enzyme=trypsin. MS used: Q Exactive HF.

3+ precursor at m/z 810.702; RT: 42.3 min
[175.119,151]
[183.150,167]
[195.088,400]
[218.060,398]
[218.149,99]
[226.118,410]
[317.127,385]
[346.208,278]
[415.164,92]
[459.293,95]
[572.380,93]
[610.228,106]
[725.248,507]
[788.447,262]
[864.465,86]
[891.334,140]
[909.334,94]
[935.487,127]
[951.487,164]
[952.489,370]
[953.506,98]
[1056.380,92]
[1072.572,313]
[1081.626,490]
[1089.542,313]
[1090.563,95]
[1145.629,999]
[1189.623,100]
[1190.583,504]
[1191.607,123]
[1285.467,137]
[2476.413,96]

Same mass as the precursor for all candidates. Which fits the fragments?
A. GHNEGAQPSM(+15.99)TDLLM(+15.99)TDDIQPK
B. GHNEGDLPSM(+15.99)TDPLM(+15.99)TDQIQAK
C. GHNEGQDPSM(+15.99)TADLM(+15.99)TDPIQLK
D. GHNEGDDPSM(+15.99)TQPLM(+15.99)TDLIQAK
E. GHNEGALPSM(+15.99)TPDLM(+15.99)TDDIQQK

D, i.e. GHNEGDDPSM(+15.99)TQPLM(+15.99)TDLIQAK. b and y ions that find a matching peak: 2 for A, 5 for B, 2 for C, 13 for D and 1 for E.

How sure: near certain, 99%
Identified fragments: 195.088 -> b(2); 218.149 -> y(2); 226.118 -> internal QP; 346.208 -> y(3); 459.293 -> y(4); 572.380 -> y(5); 610.228 -> b(6); 725.248 -> b(7); 788.447 -> y(7); 891.334 -> b(9)-H2O; 909.334 -> b(9); 935.487 -> y(8); 1056.380 -> b(10); 1081.626 -> y(10)-CH4SO; 1145.629 -> y(10); 1285.467 -> b(12)